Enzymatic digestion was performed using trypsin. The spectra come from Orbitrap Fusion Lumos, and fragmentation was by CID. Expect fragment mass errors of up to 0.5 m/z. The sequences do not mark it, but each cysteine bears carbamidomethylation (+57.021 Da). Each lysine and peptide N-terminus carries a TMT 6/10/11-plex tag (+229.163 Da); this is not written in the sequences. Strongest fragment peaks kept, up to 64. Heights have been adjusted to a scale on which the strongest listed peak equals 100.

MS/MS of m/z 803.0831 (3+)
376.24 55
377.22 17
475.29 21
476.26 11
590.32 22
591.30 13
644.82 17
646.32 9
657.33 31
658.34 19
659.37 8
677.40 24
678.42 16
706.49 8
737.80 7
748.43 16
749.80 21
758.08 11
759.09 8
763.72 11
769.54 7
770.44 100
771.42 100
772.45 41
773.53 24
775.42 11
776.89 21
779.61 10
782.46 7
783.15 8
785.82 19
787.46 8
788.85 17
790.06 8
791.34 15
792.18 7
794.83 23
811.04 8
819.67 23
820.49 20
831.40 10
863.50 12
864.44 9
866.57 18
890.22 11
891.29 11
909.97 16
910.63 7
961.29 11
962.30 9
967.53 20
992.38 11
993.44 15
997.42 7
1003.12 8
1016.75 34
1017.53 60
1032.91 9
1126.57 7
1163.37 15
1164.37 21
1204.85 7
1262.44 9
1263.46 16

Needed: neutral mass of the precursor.
2406.227 Da; that is (m/z − 1.00728) times 3.

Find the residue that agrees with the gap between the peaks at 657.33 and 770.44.
Observed difference: 113.11. Matching residue: leucine or isoleucine (L/I). Residue mass: 113.08.

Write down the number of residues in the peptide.
18 residues.

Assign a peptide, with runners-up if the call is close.
EAGAVLPEQYQEDASDVK
ID confidence: firm

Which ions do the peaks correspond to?
ion	m/z
y1	376.24
y1 13C	377.22
y2	475.29
y3	590.32
b10²⁺	644.82
b5	657.33
y4	677.40
y10²⁺	706.49
y5	748.43
b6	770.44
y12²⁺	819.67
y6	863.50
y15²⁺	961.29
y7	992.38
b17²⁺	1016.75

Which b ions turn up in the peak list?
b5, b6, b10 and b17.